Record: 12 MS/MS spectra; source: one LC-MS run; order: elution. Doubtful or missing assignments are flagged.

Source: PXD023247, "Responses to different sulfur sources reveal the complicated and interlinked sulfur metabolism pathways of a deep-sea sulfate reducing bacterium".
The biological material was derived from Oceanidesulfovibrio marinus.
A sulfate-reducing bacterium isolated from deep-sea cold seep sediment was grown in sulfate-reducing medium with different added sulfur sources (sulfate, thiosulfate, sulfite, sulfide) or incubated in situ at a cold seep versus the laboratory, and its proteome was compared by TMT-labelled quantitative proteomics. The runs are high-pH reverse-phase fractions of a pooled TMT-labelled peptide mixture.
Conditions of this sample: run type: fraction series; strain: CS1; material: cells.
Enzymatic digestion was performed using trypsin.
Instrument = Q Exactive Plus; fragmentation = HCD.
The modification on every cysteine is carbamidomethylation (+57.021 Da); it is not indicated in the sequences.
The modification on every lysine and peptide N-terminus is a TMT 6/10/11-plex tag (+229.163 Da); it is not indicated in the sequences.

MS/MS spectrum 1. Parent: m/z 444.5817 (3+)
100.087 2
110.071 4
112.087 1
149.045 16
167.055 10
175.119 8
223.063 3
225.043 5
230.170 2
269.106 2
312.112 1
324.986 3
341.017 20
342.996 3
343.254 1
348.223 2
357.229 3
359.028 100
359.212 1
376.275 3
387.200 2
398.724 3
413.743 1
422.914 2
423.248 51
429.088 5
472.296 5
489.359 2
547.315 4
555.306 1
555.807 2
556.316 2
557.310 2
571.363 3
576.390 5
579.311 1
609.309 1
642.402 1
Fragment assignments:
112.09 → immonium R-17
175.12 → y1
230.17 → tag ion
343.25 → b1
387.20 → y3
423.25 → prec-64(3+)
472.30 → b2
571.36 → b3
579.31 → b8(2+)
642.40 → b4
Best match: IEVAM(+15.99)RPDR [90%]

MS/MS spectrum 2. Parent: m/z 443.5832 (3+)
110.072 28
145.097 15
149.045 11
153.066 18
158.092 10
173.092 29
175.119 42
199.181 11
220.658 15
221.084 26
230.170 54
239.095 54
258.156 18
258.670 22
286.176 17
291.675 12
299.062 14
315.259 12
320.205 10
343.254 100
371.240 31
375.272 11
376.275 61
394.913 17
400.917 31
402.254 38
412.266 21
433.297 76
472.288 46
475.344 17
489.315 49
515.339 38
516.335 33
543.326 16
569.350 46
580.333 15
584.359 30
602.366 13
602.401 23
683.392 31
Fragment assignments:
230.17 → tag ion
376.28 → y1
402.25 → b2
433.30 → y2
515.34 → b3
516.34 → y3-64
580.33 → y3
584.36 → b4-18
602.37 → b4
Best match: TALSM(+15.99)M(+15.99)GK [99%]

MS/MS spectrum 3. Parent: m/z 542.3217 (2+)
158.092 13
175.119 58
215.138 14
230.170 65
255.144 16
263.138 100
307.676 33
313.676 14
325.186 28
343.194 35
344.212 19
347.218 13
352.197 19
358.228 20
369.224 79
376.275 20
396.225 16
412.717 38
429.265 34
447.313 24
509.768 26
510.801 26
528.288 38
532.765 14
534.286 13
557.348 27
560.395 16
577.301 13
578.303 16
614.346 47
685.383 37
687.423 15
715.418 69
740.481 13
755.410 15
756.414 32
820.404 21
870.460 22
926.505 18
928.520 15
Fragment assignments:
158.09 → y1-17
175.12 → y1
230.17 → tag ion
255.14 → y2-17
352.20 → y3-17
369.22 → y3
687.42 → a5
715.42 → b5
Best match: SVLGEPPR [90%]

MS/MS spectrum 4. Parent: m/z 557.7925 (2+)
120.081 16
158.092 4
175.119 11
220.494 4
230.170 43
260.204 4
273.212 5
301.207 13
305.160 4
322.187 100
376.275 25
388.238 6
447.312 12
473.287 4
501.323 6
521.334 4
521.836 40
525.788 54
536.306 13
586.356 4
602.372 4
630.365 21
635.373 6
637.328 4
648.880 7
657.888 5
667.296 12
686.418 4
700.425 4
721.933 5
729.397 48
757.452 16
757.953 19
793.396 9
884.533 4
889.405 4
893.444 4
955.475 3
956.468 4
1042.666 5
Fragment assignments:
120.08 → immonium F
158.09 → y1-17
175.12 → y1
230.17 → tag ion
305.16 → y2-17
322.19 → y2
637.33 → y5
729.40 → b5-64
793.40 → b5
Best match: M(+15.99)TLSDFR [95%]

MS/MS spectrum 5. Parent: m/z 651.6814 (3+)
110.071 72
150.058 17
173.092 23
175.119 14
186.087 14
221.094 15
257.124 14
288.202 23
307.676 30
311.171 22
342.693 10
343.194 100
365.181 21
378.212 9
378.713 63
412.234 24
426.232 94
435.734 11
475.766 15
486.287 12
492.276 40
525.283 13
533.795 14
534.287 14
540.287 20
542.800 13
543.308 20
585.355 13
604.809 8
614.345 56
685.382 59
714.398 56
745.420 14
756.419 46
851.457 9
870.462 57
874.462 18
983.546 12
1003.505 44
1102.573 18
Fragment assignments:
110.07 → immonium H
175.12 → y1
288.20 → y2
426.23 → b5(2+)
475.77 → b6(2+)
486.29 → b2
540.29 → b7(2+)
585.36 → b3
604.81 → b8(2+)
714.40 → b4
745.42 → y6
851.46 → b5
874.46 → y7
1003.51 → y8
1102.57 → y9
Best match: QQVEHVEESLQELR [99%]

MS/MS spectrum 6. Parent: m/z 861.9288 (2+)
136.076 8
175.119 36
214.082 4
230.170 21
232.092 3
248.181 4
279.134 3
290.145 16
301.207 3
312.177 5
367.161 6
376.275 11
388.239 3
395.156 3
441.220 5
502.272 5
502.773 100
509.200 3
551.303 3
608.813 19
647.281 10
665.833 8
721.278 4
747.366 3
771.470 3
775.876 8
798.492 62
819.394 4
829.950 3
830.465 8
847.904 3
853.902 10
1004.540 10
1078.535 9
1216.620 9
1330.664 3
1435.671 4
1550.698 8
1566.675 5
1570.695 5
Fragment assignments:
136.08 → immonium Y
175.12 → y1
230.17 → tag ion
301.21 → b1
312.18 → y2
388.24 → b2
441.22 → y3
551.30 → b3
Best match: ASYPFGMLADEHR [90%]

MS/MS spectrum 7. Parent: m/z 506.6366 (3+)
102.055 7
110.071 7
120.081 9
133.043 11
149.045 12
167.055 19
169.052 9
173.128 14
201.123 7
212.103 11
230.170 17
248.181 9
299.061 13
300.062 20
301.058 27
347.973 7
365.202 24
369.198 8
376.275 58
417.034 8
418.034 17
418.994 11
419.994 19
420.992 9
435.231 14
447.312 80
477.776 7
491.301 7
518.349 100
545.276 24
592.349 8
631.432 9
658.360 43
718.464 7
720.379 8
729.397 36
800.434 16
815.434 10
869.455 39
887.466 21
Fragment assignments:
102.06 → immonium E
173.13 → internal-SI-28
201.12 → internal-SI
230.17 → tag ion
376.28 → y1
447.31 → y2
518.35 → y3
545.28 → b3
631.43 → y4
658.36 → b4
718.46 → y5
729.40 → b5
800.43 → b6
869.46 → b7-18
887.47 → b7
Best match: AEDLAASIAAK [99%]

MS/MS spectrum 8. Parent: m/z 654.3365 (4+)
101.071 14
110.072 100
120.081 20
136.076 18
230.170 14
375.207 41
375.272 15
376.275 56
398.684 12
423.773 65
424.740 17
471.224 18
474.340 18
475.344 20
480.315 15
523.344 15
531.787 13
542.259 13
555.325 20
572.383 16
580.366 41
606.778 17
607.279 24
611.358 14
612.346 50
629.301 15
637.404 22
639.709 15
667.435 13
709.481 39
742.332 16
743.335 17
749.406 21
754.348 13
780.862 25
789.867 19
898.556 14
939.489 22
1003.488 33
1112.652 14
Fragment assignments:
101.07 → immonium Q
110.07 → immonium H
120.08 → immonium F
136.08 → immonium Y
230.17 → tag ion
376.28 → y1
523.34 → y2
580.37 → y3
629.30 → b9(2+)
754.35 → b11(2+)
780.86 → b12-18(2+)
789.87 → b12(2+)
Best match: EEGDDVFVHYSAIQSQGFK [90%]

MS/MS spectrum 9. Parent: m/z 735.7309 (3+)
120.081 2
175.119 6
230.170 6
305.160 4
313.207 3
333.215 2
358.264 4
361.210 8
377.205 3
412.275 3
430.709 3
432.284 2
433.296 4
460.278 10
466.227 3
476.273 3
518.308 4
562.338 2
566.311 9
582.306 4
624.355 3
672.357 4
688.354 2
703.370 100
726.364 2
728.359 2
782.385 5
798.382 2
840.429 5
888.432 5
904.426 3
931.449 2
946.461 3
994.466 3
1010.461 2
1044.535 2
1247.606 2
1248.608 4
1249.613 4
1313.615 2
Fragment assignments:
230.17 → tag ion
358.26 → y1-18
433.30 → y2
562.34 → y3
931.45 → b6
1044.54 → b7
Best match: VECNQAIIVNSWEGK [90%]

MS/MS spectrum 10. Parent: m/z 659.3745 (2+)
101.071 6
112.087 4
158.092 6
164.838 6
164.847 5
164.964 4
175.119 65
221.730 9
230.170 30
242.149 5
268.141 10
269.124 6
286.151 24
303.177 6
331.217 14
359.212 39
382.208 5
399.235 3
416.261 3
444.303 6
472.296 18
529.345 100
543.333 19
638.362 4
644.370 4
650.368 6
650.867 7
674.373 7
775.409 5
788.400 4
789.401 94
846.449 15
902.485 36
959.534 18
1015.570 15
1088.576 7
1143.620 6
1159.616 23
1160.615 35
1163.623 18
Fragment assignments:
101.07 → immonium Q
112.09 → immonium R-17
158.09 → y1-17
175.12 → y1
230.17 → tag ion
242.15 → internal-LQ
286.15 → y2-17
303.18 → y2
331.22 → a1
359.21 → b1
399.24 → y3-17
416.26 → y3
444.30 → a2
472.30 → b2
529.35 → y4
543.33 → b3
644.37 → y5
650.37 → prec-18(2+)
650.87 → prec-18(2+) iso1
674.37 → b4
775.41 → y6
789.40 → b5
846.45 → y7
902.49 → b6
959.53 → y8
1015.57 → b7
1143.62 → b8
Best match: EIAMDLLQR [99%]

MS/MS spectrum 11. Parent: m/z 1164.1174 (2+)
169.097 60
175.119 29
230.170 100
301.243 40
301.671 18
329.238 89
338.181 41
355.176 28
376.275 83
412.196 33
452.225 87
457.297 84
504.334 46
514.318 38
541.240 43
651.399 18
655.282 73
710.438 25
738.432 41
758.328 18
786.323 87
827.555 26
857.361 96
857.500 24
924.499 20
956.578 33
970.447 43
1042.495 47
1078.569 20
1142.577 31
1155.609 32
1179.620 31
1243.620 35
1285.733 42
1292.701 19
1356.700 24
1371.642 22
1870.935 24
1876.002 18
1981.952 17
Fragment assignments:
175.12 → y1
230.17 → tag ion
301.24 → a1
329.24 → b1
338.18 → y2
452.23 → y3
457.30 → b2
514.32 → b3
710.44 → b5
857.50 → b6
956.58 → b7
1042.50 → y8
1155.61 → prec-17(2+)
1285.73 → b10
1371.64 → y11
1870.94 → y16
1876.00 → b15
1981.95 → y17-17
Best match: VQGPVFVLTDQYLADNYR [99%]

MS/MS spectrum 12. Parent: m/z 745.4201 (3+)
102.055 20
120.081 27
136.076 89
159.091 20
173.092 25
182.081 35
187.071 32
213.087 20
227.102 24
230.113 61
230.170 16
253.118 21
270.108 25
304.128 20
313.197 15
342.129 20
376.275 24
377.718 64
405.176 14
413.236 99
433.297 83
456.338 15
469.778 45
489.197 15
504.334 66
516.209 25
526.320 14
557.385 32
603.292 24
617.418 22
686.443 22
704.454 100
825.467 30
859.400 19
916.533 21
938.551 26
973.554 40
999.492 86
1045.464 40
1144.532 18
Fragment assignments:
102.06 → immonium E
230.17 → tag ion
603.29 → y5
825.47 → b6
938.55 → b7
999.49 → y9
Best match: APVQEALIALPEAVPEAMR [60%]
Likely interfering peptide: ADQEGEGEVVFPEDFLNEELAGK [z=4] - y1 376.28, y2 433.30, y3 504.33, y4 617.42, b6 859.40, b8 1045.46, b9 1144.53